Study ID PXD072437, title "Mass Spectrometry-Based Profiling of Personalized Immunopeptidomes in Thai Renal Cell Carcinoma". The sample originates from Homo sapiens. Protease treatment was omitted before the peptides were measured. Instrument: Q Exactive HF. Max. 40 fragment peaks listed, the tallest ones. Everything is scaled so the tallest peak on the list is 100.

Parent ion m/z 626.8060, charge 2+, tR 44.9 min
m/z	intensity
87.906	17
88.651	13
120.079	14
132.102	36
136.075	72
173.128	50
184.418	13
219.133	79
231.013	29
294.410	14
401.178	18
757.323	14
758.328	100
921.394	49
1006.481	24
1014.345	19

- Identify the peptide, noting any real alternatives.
  REDIEDYISL
Confidence in the match: firm
Other possibilities: none found

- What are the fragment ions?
  y1 132.102, Imm-Y 136.075, y2 219.133, b3 401.178, b6 758.328, b7 921.394